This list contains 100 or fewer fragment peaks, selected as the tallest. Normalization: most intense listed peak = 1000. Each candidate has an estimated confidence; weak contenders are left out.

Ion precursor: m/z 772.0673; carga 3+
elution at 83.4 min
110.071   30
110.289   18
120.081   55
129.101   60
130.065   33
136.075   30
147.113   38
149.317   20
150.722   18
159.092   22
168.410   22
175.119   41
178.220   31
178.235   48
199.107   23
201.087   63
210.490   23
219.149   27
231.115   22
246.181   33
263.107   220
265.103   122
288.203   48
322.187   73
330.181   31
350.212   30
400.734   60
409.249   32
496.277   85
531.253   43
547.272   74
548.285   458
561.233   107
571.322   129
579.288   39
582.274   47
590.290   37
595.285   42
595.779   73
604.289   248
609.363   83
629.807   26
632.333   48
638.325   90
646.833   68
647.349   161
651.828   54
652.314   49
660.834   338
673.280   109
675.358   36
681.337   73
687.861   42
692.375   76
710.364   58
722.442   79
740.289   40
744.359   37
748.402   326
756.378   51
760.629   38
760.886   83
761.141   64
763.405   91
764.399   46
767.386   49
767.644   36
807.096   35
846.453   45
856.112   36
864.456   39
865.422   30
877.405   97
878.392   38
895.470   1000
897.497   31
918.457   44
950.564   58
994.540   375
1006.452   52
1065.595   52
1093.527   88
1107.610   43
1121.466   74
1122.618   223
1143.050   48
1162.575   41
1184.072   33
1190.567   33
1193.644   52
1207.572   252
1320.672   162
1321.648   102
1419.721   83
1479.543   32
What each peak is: 175.119 y1, 322.187 y2, 548.285 y4, 647.349 y5, 748.402 y6, 895.470 y7, 994.540 y8, 1107.610 y9, 201.087 b2, 579.288 b5, 692.375 b6, 763.405 b7, 864.456 b8, 1093.527 b10, 547.272 b10 2+, 1207.572 b11, 604.289 b11 2+, 1320.672 b12, 660.834 b12 2+, 1419.721 b13, 710.364 b13 2+, 531.253 y4-NH3, 767.386 y13-H2O 2+, 675.358 b6-NH3, 846.453 b8-H2O, 1190.567 b11-NH3, 595.285 b11-H2O 2+, 595.779 b11-NH3 2+, 651.828 b12-H2O 2+, 652.314 b12-NH3 2+, 110.071 H immonium, 120.081 F immonium
Plausible peptides: {"AELQHIATNDNLVFTVPEFR": "99%"}
Modifications: none
Theoretical neutral mass: 2313.1753 Da
Precursor error: +2.0 ppm
Intensity explained: 57%
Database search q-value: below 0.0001

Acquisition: Enzyme: trypsin. Data were collected with HCD fragmentation on Orbitrap Fusion Lumos.